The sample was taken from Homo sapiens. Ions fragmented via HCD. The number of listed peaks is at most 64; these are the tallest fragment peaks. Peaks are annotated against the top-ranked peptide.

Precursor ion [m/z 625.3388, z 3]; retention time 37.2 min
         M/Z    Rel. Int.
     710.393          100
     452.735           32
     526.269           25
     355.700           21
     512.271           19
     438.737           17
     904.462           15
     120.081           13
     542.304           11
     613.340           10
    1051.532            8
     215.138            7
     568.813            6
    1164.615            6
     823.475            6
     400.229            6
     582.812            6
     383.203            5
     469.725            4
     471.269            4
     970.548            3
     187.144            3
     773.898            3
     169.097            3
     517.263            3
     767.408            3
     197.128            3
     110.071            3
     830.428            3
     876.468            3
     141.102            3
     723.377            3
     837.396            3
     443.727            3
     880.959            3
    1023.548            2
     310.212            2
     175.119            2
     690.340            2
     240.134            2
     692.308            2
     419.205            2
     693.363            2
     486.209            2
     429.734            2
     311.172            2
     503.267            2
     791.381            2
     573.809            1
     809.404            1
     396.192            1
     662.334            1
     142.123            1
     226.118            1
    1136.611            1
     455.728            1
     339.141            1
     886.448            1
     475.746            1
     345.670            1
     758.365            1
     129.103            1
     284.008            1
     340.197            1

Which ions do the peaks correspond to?
110.071 imm H, 120.081 imm F, 141.102 internal PA-CO, 169.097 internal PA, 175.119 y1, 187.144 a2, 197.128 b2-H2O, 215.138 b2, 226.118 internal PQ, 240.134 internal PAA, 310.212 b3-H2O, 311.172 internal PAAA, 339.141 internal HSGG, 355.700 b7++, 383.203 y3-NH3, 400.229 y3, 443.727 b9-H2O++, 452.735 b9++, 471.269 y4, 517.263 b10-H2O++, 526.269 b10++, 542.304 y5, 573.809 b11-H2O++, 582.812 b11++, 613.340 y6, 693.363 y7-NH3, 723.377 y14++, 767.408 b8, 773.898 y15++, 823.475 y8, 830.428 y16++, 876.468 a9, 880.959 y17++, 886.448 b9-H2O, 904.462 b9, 970.548 y9, 1051.532 b10, 1164.615 b11

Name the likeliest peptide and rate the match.
#1 ITLTHSGGHFIPAAAPQR | 99%

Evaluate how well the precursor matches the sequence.
Error in ppm: -0.7 (calculated m/z 625.3392).

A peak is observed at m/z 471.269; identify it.
The identity of the m/z 471.269 peak is y4: the last 4 residues (APQR), charge 1+.

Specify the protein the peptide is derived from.
Esterase OVCA2 (OVCA2, Q8WZ82), residues 198 to 215.

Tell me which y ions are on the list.
y1, y3, y4, y5, y6, y8, y9, y14, y15, y16 and y17.